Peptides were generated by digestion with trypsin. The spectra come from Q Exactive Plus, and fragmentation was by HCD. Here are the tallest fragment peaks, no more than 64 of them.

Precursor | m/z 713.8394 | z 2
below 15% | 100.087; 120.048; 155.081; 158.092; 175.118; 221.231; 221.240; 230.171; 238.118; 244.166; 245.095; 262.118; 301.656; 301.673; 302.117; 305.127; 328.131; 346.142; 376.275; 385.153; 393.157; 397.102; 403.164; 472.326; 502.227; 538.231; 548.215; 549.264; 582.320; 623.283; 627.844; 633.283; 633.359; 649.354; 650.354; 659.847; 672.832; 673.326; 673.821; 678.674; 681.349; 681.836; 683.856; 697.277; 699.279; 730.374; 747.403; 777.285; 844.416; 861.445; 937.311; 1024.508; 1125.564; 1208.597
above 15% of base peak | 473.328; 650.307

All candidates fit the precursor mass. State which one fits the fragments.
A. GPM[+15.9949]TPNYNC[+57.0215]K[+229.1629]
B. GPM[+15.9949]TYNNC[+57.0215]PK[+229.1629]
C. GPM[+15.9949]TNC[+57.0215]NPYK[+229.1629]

Pick B, GPM[+15.9949]TYNNC[+57.0215]PK[+229.1629].

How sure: very strong, 99%
Peak assignments: y(2)+ at 473.328, y(5)+ at 861.445, y(3)+ at 633.359, y(4)+ at 747.403, y(6)+ at 1024.508, prec-CH4SO++ at 681.836, tag ion at 230.171, b(5)-H2O+ at 548.215, b(4)-H2O+ at 385.153, y(1)+ at 376.275, y(7)+ at 1125.564, b(3)+ at 302.117, b(2)+ at 155.081, b(4)+ at 403.164, int PM[+15.9949]T-H2O at 328.131, y(5)-NH3+ at 844.416, b(3)-CH4SO+ at 238.118, int PM[+15.9949]T at 346.142, b(8)-NH3+ at 937.311, b(7)-NH3+ at 777.285, y(8)-CH4SO+ at 1208.597, b(5)-CH4SO+ at 502.227, y(4)-NH3+ at 730.374